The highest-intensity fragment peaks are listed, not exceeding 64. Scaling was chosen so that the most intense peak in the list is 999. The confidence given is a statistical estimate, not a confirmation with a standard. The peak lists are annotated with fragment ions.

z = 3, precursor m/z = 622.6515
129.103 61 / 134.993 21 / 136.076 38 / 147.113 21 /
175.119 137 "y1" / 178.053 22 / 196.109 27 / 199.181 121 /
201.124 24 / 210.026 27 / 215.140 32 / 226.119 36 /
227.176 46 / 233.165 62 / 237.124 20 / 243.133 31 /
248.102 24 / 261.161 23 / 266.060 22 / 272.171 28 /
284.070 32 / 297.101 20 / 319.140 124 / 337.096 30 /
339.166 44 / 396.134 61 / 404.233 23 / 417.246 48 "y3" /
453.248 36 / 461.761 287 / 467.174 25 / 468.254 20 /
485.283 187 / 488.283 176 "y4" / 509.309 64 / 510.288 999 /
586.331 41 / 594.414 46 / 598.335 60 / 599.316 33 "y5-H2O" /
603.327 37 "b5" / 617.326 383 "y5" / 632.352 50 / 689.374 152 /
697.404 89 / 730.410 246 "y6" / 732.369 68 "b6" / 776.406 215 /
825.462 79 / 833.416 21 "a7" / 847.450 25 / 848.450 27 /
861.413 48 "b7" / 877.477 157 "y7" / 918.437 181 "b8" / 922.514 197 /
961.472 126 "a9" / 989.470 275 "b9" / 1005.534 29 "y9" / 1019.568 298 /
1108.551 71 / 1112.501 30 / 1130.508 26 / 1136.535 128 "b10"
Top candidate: ARVFEEEGAFIEALER, probability 99%
Modified residues: none
Molecular formula: C83H128N22O27
Calculated mass: 1864.9319 Da
Intensity explained: 34%
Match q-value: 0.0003
Protein match: Dihydroxy-acid dehydratase, mitochondrial (ILV3, P39522)
Observed mass: 1864.933 Da
Order not fixed by the main ion series: A1-E5, L14-E15

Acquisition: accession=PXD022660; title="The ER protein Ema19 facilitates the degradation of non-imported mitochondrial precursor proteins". The study's record names Chlamydomonas reinhardtii and Saccharomyces cerevisiae. Sample details: material: cell lysate; medium: full medium with 2% glucose; extract: GFP-Trap co-immunoprecipitation, on-bead tryptic digest. Protease: trypsin. Data acquired on Q Exactive HF. Note that fragments of known charge are reported as if singly charged.